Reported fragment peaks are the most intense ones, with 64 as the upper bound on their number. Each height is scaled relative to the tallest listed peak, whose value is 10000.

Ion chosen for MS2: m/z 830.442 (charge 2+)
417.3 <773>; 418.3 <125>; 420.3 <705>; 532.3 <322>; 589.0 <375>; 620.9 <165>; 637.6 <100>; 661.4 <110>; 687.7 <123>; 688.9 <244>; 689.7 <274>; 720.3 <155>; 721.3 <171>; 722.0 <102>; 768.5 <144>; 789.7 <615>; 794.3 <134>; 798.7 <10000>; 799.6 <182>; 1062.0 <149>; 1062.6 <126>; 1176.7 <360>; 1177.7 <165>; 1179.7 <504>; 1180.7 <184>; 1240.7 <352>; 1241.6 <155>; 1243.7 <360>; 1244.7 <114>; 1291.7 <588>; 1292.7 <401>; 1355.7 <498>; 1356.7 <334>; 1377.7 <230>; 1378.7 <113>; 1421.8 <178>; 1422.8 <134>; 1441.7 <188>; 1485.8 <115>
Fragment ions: 417.3: y3; 532.3: y4; 1240.7: y7; 420.3: b1; 1243.7: b5; 1485.8: b7; 418.3: y3 iso1; 1241.6: y7 iso1; 1244.7: b5 iso1
Best candidate: [iTRAQ8plex]-DK[iTRAQ8plex]M[Oxidation]EDIER
Estimated probability: 90%
Alternatives: none close
Bonds covered: 4 of 7; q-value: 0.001

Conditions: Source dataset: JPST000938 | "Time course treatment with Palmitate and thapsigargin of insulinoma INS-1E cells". Source species: Rattus rattus. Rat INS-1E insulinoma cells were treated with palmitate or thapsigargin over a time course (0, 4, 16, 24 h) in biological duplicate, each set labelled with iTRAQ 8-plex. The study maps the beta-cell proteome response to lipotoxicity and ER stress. Experimental condition: material: INS-1E insulinoma cells; strain: INS-1E. The digest was prepared with trypsin. The instrument in this experiment was LTQ Orbitrap Velos; ions were fragmented by CID. The fragment scans are low resolution (about ±0.5 m/z).